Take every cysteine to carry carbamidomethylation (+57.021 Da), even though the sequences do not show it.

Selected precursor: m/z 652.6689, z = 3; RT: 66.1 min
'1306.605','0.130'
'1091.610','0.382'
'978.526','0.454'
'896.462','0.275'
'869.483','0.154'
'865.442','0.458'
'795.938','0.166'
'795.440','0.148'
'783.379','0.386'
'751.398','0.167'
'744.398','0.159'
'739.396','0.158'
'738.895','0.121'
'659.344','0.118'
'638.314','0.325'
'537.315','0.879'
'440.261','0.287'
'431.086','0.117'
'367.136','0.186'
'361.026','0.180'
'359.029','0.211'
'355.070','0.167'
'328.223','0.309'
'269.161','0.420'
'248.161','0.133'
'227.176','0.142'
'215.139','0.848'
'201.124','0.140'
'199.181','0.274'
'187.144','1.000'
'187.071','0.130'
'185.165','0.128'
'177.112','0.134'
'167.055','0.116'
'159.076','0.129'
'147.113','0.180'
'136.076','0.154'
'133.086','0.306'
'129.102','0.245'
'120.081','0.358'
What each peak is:
imm. F 120.081
y5++ 269.161
b3 367.136
y4 440.261
y5 537.315
y14++ 738.895
y14++ 13C 739.396
y15++ 795.440
y15++ 13C 795.938
b12 1306.605
Matches:
#1 DNHLLGTFDLTGIPPAPR + a sodium ion in place of a proton (+21.982 Da) (site open) (0.40)
Observed mass: 1954.985 Da

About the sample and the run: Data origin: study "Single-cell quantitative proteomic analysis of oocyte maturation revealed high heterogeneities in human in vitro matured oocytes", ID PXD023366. Species of origin: Homo sapiens. The sample: material: oocyte (single cell); time: metaphase II; treatment: in vitro maturation. Digest: trypsin. MS/MS on Q Exactive HF, fragmentation by HCD.